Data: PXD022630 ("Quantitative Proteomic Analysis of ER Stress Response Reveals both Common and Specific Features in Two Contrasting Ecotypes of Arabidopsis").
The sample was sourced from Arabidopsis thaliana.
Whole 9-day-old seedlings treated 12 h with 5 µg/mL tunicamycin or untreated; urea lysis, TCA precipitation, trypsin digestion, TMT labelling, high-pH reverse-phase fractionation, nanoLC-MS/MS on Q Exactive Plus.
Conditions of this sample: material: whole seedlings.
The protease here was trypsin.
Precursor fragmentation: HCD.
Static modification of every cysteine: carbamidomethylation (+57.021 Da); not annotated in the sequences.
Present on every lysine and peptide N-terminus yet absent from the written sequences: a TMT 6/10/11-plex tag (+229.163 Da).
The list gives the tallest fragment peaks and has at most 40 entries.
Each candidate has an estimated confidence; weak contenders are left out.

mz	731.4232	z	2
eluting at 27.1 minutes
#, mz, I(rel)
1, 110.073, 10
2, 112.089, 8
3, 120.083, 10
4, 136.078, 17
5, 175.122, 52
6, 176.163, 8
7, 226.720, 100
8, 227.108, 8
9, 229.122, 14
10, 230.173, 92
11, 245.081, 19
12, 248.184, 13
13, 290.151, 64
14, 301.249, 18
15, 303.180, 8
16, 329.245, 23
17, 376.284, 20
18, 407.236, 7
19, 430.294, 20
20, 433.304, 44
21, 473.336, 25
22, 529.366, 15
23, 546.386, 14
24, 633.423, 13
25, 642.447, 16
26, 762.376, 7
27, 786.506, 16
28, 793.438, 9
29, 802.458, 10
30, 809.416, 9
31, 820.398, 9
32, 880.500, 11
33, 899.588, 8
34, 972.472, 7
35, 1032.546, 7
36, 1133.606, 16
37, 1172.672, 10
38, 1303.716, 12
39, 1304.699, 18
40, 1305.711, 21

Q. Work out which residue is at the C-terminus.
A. Arginine, i.e. R.

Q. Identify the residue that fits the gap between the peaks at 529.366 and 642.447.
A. gap=113.081; residue=leucine or isoleucine (L/I); residue mass=113.084

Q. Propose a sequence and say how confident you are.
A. VTVISGLTGDDR
Assignment confidence: secure, 99%

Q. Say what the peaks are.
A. R-NH3 immonium (112.089) | y1 (175.122) | whole tag (230.173) | y2 (290.151) | a1 (301.249) | b1 (329.245) | b2 (430.294) | b3 (529.366) | b4 (642.447) | b6 (786.506) | y8 (820.398) | b7 (899.588) | y10 (1032.546) | y11 (1133.606) | b10 (1172.672)

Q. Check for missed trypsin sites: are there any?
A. None were missed.